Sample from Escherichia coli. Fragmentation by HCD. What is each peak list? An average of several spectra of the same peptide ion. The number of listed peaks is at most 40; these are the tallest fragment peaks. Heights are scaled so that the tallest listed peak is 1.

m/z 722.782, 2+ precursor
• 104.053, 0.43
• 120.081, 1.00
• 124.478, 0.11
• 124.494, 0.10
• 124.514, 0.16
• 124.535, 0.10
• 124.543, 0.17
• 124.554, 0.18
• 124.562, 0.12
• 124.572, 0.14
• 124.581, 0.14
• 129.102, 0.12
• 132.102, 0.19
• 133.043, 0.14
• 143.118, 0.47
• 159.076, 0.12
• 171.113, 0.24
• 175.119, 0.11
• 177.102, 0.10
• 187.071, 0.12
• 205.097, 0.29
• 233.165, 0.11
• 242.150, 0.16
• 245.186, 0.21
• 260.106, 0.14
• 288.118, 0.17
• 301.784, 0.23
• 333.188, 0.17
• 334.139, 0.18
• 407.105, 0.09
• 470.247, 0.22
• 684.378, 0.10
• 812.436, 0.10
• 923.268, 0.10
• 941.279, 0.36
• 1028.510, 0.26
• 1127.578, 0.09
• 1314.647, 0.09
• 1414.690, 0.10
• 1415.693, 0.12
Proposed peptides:
1. MDC[Carbamidomethyl]SSEC[Carbamidomethyl]AMAGLL [90%]
Modifications: carbamidomethylation on C3 and carbamidomethylation on C7
Calculated monoisotopic mass: 1443.5502 Da
Protein's organism: Escherichia coli
Fragment assignments:
| m/z | ion |
|---|---|
| 104.053 | imm. M |
| 941.279 | b8+ |
| 245.186 | y2+ |
| 132.102 | y1+ |
| 133.043 | imm. C(cam) |
| 923.268 | b8-H2O+ |
| 407.105 | b3+ |